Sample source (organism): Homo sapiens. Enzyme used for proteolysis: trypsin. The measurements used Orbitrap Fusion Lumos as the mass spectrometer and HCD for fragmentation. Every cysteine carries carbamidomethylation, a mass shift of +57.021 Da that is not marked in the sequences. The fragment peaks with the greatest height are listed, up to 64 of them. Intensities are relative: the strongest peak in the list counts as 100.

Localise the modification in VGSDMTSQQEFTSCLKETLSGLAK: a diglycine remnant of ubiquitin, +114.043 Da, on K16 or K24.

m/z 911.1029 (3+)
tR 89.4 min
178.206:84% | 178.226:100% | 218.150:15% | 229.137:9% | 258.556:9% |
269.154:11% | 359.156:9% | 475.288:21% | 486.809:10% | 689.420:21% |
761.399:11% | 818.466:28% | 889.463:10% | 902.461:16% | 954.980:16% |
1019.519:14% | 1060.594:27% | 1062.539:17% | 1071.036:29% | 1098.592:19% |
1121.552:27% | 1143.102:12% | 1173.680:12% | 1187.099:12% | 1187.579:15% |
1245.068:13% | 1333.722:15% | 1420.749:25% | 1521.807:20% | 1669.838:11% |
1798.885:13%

The modified residue is K16: VGSDMTSQQEFTSCLK[GG]ETLSGLAK. With the modification on K16 there is a fit to y5 at 475.288, y7 at 689.420 and y8 at 818.466; with it on K24 there is not.

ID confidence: 0.99
Assignments: 218.15 = y2 | 359.16 = b4 | 475.29 = y5 | 689.42 = y7 | 761.40 = y13++ | 818.47 = y8 | 954.98 = y16-NH3++ | 1060.59 = y9 | 1071.04 = y18++ | 1121.55 = y19++ | 1173.68 = y10 | 1333.72 = y11 | 1420.75 = y12 | 1521.81 = y13